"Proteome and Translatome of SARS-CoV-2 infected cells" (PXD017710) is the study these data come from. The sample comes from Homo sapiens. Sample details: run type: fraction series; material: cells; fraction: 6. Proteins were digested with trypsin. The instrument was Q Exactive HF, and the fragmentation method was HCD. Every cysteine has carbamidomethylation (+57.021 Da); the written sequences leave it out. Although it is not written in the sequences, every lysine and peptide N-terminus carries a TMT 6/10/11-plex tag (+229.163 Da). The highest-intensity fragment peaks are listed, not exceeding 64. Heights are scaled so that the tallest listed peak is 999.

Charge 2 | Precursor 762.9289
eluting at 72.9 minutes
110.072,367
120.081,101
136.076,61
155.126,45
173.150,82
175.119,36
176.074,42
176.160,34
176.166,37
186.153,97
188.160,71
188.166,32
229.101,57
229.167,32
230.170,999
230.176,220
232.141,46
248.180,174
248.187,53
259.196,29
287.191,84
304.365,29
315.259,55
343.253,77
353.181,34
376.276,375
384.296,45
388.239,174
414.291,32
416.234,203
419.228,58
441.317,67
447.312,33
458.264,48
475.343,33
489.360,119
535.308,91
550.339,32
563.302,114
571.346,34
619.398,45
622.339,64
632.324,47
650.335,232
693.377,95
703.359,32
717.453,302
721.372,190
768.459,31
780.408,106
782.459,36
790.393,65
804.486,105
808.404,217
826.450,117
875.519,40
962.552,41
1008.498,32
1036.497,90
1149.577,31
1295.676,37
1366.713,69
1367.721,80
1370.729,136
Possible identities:
1. GEFSASPMLK, high, 99%
Formula: C63[13C]8H115N13[15N]2O19S | Calculated monoisotopic mass: 1523.8423 Da | Mass error: +0.6 ppm | Neutral mass: 1523.843 Da | Order not shown by the fragments: P7-M8
Fragment assignments:
110.072,367 <?>
120.081,101 <Imm-F>
136.076,61 <?>
155.126,45 <?>
173.150,82 <?>
175.119,36 <?>
176.074,42 <?>
176.160,34 <?>
176.166,37 <?>
186.153,97 <?>
188.160,71 <?>
188.166,32 <?>
229.101,57 <internal-PM>
229.167,32 <?>
230.170,999 <tag ion>
230.176,220 <?>
232.141,46 <?>
248.180,174 <?>
248.187,53 <?>
259.196,29 <a1>
287.191,84 <b1>
304.365,29 <?>
315.259,55 <?>
343.253,77 <?>
353.181,34 <?>
376.276,375 <y1>
384.296,45 <?>
388.239,174 <a2>
414.291,32 <?>
416.234,203 <b2>
419.228,58 <?>
441.317,67 <?>
447.312,33 <?>
458.264,48 <?>
475.343,33 <?>
489.360,119 <y2>
535.308,91 <a3>
550.339,32 <?>
563.302,114 <b3>
571.346,34 <?>
619.398,45 <?>
622.339,64 <a4>
632.324,47 <b4-H2O>
650.335,232 <b4>
693.377,95 <a5>
703.359,32 <b5-H2O>
717.453,302 <y4>
721.372,190 <b5>
768.459,31 <?>
780.408,106 <a6>
782.459,36 <?>
790.393,65 <b6-H2O>
804.486,105 <y5>
808.404,217 <b6>
826.450,117 <?>
875.519,40 <y6>
962.552,41 <y7>
1008.498,32 <a8>
1036.497,90 <b8>
1149.577,31 <b9>
1295.676,37 <?>
1366.713,69 <?>
1367.721,80 <?>
1370.729,136 <?>